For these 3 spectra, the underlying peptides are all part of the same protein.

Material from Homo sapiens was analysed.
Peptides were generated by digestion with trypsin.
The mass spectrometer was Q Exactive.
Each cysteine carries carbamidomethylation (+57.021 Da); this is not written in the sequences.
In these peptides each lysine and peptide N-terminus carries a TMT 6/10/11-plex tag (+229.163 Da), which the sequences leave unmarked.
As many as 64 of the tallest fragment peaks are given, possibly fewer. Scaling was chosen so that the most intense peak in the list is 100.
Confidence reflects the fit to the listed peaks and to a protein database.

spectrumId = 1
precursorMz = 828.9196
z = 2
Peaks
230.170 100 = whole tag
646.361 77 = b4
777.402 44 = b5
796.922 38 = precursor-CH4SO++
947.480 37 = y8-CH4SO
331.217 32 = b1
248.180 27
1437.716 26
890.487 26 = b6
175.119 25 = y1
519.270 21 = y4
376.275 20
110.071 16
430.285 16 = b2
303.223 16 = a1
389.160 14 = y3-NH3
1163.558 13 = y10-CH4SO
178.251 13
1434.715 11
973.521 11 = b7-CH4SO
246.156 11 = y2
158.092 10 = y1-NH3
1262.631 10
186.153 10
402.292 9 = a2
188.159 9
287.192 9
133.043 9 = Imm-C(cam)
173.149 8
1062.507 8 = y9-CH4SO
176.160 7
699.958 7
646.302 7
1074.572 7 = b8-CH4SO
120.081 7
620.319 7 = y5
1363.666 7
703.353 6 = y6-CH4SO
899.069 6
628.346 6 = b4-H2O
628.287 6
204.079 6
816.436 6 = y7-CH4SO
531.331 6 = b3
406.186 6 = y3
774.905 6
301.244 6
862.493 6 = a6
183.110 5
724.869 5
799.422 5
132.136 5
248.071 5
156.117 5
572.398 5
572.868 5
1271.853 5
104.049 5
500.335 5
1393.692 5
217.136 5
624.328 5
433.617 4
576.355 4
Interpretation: TVTDMLM(ox)TICAR - very high

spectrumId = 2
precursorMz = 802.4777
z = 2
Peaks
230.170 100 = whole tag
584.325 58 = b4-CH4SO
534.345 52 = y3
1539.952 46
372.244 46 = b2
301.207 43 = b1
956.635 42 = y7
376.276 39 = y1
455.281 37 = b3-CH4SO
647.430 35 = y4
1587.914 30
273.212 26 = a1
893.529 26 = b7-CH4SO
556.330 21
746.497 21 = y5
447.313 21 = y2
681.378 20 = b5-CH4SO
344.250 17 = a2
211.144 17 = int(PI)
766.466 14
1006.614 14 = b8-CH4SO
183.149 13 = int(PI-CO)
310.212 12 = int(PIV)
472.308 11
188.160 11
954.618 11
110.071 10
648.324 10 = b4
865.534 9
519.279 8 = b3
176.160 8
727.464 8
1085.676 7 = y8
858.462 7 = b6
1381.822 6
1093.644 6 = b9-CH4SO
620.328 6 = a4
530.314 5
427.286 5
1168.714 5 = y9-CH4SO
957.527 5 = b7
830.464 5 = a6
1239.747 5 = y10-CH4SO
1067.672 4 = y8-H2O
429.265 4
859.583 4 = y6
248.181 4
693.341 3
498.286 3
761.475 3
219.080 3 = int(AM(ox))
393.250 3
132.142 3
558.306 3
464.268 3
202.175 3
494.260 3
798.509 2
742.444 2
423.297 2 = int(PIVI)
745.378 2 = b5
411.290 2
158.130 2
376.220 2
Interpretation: AAM(ox)EPIVISAK - very high

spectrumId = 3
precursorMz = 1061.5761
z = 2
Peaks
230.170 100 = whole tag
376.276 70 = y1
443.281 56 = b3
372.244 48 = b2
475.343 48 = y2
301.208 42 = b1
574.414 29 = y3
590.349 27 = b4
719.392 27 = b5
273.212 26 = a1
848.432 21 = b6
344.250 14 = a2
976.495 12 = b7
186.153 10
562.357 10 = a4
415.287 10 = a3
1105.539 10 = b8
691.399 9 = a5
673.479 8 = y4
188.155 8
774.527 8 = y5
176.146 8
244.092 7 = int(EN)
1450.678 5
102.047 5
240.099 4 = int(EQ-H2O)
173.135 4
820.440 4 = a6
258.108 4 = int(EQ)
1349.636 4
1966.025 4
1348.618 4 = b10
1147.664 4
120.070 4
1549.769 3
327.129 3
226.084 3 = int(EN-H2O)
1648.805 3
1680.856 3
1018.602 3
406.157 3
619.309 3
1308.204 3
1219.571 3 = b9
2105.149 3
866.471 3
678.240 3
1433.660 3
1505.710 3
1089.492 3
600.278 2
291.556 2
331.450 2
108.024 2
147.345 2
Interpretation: AAAFEEQENETVVVK - very high

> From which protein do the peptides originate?
Talin-1 (TLN1, Q9Y490).